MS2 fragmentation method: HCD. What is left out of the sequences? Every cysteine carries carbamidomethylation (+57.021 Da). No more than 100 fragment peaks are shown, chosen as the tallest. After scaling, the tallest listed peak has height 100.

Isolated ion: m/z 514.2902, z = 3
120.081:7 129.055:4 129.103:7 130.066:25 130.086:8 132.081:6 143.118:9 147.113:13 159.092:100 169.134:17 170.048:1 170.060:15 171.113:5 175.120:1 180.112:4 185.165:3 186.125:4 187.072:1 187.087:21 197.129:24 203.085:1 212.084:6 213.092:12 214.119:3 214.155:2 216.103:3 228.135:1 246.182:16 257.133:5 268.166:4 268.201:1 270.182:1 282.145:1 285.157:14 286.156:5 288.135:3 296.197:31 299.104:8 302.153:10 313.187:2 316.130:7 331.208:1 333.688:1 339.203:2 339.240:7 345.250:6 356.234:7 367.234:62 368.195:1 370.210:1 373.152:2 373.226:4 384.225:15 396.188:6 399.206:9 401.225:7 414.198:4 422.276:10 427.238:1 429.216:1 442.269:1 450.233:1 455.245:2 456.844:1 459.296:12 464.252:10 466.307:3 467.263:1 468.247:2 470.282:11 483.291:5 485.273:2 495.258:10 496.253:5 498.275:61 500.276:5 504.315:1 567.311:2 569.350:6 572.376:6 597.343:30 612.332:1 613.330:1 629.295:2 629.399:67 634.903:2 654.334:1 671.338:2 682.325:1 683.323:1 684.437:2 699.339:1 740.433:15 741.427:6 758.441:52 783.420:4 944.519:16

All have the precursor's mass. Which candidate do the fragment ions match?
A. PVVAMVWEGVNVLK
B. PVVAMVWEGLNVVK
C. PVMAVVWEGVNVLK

PVVAMVWEGLNVVK, candidate B. Matched b and y ions stand at 11 for A, 14 for B and 10 for C.

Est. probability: 0.99
Peak identities: 129.10 -> y1-H2O+, 130.09 -> y1-NH3+, 143.12 -> VA-CO internal, 147.11 -> y1+, 159.09 -> immonium W, 169.13 -> a2+, 171.11 -> VA internal, 186.13 -> NV-CO internal, 187.07 -> EG internal, 197.13 -> b2+, 203.09 -> AM internal, 214.12 -> NV internal, 228.14 -> LN internal, 246.18 -> y2+, 268.20 -> a3+, 270.18 -> VVA internal, 285.16 -> GLN internal, 286.16 -> VW internal, 288.14 -> WE-CO internal, 296.20 -> b3+, 302.15 -> VAM internal, 313.19 -> NVV internal, 316.13 -> WE internal, 339.24 -> a4+, 345.25 -> y3+, 367.23 -> b4+, 373.15 -> WEG internal, 384.23 -> GLNV internal, 401.23 -> VVAM internal, 414.20 -> EGLN internal, 442.27 -> y4-NH3+, 459.30 -> y4+, 464.25 -> y8-NH3++, 470.28 -> a5+, 498.28 -> b5+, 569.35 -> a6+, 572.38 -> y5+, 597.34 -> b6+, 629.40 -> y6+, 740.43 -> y7-H2O+, 758.44 -> y7+, 783.42 -> b7+, 944.52 -> y8+